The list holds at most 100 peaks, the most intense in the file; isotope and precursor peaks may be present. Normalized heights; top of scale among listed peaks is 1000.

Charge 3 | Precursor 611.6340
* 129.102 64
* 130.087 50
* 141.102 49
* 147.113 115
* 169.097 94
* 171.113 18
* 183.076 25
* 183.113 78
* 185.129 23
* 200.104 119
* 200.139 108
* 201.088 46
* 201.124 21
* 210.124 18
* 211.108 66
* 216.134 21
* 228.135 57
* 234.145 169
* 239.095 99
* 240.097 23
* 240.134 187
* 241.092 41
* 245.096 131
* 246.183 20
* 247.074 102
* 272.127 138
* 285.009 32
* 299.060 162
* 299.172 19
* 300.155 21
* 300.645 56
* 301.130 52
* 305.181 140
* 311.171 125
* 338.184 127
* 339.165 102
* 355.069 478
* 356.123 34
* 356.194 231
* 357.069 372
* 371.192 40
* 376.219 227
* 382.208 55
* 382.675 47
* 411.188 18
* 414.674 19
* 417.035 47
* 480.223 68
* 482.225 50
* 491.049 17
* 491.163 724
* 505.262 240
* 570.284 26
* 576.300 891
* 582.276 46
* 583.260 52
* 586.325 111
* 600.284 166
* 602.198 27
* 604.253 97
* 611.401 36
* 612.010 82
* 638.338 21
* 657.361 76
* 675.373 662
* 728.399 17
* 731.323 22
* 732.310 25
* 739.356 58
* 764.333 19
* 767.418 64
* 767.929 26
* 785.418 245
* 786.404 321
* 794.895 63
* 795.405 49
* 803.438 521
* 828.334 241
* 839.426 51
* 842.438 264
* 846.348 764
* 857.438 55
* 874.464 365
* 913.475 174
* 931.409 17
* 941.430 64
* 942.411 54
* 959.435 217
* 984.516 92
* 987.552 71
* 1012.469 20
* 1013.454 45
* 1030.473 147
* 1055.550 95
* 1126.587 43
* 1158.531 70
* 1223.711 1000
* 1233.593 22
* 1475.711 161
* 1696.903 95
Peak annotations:
* 129.10 = y1-H2O
* 130.09 = y1-NH3
* 147.11 = y1
* 171.11 = int(VA)
* 183.08 = int(AE-H2O)
* 185.13 = int(LA)
* 200.10 = int(AQ)
* 200.14 = a2
* 201.09 = int(AE)
* 210.12 = b2-H2O
* 211.11 = b2-NH3
* 216.13 = y2-H2O
* 228.14 = b2
* 234.15 = y2
* 245.10 = int(PM(+15.99))
* 247.07 = int(MD)
* 272.13 = int(AEA)
* 299.17 = int(AQV)
* 300.16 = int(DLA)
* 305.18 = y3
* 338.18 = y7++
* 339.17 = b3-NH3
* 356.19 = b3
* 371.19 = int(VAEA)
* 376.22 = y4
* 491.16 = int(PM(+15.99)MD)
* 505.26 = y5
* 576.30 = y6
* 582.28 = b5-H2O
* 583.26 = b5-NH3
* 600.28 = b5
* 657.36 = y7-H2O
* 675.37 = y7
* 731.32 = b6
* 739.36 = y14++
* 785.42 = y8-H2O
* 786.40 = y8-NH3
* 828.33 = b7-H2O
* 846.35 = b7
* 857.44 = y9-NH3
* 874.46 = y9
* 941.43 = b8-H2O
* 942.41 = b8-NH3
* 959.44 = b8
* 987.55 = y10
* 1012.47 = b9-H2O
* 1013.45 = b9-NH3
* 1030.47 = b9
* 1158.53 = b10
Potential peptides: {"QVQPM(+15.99)MDLAQVAEAASK": "99%"}
PTMs: oxidation on M5
Formula: C76H129N21O27S2
Theoretical neutral mass: 1831.8808 Da
Intensity explained: 59%
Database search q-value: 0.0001
Source protein: Eukaryotic translation initiation factor 3 subunit F (LOC113506587, A0A7E5WWK3)
Protein positions: 179-195
Protein's organism: Trichoplusia ni
Order not shown by the fragments: Q1-V2, P4-M5

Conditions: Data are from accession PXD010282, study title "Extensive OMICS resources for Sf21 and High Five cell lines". The study's record names Spodoptera frugiperda and Trichoplusia ni. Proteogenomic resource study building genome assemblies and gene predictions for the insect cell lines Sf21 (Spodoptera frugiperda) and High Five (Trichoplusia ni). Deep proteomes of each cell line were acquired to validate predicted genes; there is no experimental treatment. Experimental condition: strain: High Five; material: cells; extract: tryptic peptides, high pH reversed-phase prefractionated; method: MaxQuant Andromeda peak list, HCD FTMS. The digestion used trypsin. Where isotope peaks gave a fragment's charge, it was converted to its singly charged m/z.